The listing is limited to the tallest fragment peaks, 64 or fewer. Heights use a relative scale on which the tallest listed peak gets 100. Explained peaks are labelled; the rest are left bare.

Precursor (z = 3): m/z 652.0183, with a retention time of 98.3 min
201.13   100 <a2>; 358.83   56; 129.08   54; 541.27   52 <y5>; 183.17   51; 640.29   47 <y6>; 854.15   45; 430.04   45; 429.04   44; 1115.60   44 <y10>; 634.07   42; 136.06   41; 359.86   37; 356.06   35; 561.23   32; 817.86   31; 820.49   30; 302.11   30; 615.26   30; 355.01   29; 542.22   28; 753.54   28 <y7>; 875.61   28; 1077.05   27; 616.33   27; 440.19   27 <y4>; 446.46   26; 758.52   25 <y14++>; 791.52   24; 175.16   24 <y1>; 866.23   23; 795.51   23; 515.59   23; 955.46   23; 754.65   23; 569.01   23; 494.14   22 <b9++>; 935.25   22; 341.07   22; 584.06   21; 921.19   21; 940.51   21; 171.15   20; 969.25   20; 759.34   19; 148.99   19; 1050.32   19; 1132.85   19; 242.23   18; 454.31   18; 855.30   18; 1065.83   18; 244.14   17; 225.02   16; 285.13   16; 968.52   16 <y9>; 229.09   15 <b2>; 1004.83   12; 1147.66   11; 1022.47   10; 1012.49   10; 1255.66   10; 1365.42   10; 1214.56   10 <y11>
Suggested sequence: DLPITEAVFNTLVTGHAR
Assignment confidence: 99%
Close rivals: -
Theoretical neutral mass: 1953.0320 Da | Error: +0.6 ppm | Matched intensity: 23% | Bond coverage: 10 of 17 | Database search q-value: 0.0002 | Neutral mass: 1953.033 Da | Residues the ladder does not order: D1-L2, P3-I4, T5-A7, N10-T11, G15-A17

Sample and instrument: Species of origin: Xenopus laevis. Digestion enzyme: trypsin. The spectra come from Orbitrap Fusion, and fragmentation was by HCD. Fragment masses are of low resolution, good to about 0.5 m/z.